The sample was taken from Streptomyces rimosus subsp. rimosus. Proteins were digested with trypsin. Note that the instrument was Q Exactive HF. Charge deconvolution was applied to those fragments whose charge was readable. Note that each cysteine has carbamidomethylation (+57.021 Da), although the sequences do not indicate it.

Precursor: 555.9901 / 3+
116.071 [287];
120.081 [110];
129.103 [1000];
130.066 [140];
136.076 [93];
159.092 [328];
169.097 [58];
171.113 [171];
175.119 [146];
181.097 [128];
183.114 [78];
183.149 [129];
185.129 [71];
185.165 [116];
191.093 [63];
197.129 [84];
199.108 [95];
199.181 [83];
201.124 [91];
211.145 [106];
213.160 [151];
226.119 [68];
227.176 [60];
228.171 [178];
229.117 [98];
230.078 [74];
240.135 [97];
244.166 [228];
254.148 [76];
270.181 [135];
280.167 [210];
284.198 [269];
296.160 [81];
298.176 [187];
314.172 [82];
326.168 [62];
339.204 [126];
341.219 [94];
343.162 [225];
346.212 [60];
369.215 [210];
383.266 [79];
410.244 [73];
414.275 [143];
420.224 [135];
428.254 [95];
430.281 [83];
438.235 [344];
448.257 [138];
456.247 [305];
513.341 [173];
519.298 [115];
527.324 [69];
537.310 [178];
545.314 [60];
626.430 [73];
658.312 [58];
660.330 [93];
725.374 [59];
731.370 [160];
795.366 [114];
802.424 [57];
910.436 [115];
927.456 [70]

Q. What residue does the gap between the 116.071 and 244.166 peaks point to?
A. The interval measures 128.095 and matches lysine (K), residue mass 128.095.

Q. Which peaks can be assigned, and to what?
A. 116.071 (y1 +P), 244.166 (y2 +K), 414.275 (y4 +AV), 513.341 (y5 +V), 626.430 (y6 +I), 229.117 (b2 +ID), 343.162 (b3 +N), 456.247 (b4 +L), 927.456 (b8), 438.235 (b4-H2O), 910.436 (b8-NH3), 201.124 (a2), 428.254 (a4), 270.181 (internal-VAV), 284.198 (internal-LLG), 341.219 (internal-NLL), 383.266 (internal-IVAV), 159.092 (W immonium)

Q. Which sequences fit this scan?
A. IDNLLGDWLIVAVKP
Estimated probability: 99%

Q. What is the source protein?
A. Demethylspheroidene O-methyltransferase (crtF1, A0ABY3YU44), residues 330 to 344.

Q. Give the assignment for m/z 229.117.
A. The peak at m/z 229.117 is assigned to b2, which represents the first 2 residues (ID), charge 1+.